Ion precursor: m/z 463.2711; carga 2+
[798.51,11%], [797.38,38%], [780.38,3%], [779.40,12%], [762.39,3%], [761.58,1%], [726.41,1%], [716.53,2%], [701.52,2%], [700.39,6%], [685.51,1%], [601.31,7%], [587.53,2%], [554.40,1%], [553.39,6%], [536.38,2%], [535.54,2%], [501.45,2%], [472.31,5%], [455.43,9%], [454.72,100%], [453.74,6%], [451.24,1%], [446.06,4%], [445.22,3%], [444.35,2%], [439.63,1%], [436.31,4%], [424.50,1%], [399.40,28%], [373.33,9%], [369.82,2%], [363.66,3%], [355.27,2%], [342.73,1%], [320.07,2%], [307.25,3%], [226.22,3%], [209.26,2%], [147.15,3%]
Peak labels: y1 +K 147.15 | y3 +PE 373.33 | y4 +V 472.31 | y5 +E 601.31 | y6 +V 700.39 | y7 +P 797.38 | y7(2+) 399.40 | b2 +KP 226.22 | b5 +VEV 553.39 | b7 +PE 779.40 | b2-17 209.26 | b3-18 307.25 | b4-18 436.31 | b7-17 762.39 | p-18(2+) 454.72 | b5 iso1 554.40 | y6 iso1 701.52 | y7 iso1 798.51
Leading candidate: KPVEVPEK 99%
Molecular formula: C42H72N10O13; Mass error: -0.4 ppm; Matched intensity: 82%; Backbone bonds with an ion: 6 of 7; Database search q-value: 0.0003

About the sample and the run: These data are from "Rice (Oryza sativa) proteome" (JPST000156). The sample is from Oryza sativa. Experimental condition: material: undifferentiated cultured cells; extract: tryptic digest. The digest was prepared with trypsin. Note that the instrument was LTQ Orbitrap. Low-resolution MS/MS; allow 0.5 m/z on fragment masses.